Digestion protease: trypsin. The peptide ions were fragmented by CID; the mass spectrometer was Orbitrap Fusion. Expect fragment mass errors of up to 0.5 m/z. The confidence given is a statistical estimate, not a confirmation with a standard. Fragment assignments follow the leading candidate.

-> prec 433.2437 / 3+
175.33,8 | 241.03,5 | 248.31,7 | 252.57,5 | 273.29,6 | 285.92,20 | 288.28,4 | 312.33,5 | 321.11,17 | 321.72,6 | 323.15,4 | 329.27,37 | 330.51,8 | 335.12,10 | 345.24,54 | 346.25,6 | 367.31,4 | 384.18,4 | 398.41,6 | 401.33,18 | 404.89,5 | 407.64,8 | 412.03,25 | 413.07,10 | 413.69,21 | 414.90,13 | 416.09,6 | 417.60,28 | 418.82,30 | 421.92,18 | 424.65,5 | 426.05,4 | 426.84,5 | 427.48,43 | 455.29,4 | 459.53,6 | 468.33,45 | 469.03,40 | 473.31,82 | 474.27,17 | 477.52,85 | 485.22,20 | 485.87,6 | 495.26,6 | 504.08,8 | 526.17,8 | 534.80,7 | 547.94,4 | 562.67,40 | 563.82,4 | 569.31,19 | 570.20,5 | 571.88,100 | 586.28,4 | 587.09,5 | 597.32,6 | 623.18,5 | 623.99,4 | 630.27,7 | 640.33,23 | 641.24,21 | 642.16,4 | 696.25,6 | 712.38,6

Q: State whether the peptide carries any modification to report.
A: The answer is yes: a TMT 6/10/11-plex tag on the N-terminus.

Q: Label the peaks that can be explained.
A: y3 +PGR = 329.27, y8^2 = 413.69, y9^2 +Q = 477.52, b1 +(+229.16)-D = 345.24, b2 +Q = 473.31, b5 +PAA = 712.38, b9^2 = 562.67, y5-17 = 569.31, b2-18 = 455.29, y4-17 or y9-18^2 = 468.33, b7^2 or y4 = 485.22, parent-18^3 = 427.48, b2 M+1 = 474.27

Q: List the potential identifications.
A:
* (+229.16)-DQPAATRPGR	very strong

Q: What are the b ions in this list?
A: b1, b2, b5 and b9.

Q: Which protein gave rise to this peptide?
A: Auxin transport protein BIG (PAPYR_8637, A0ABQ8UET3), residues 96 to 105.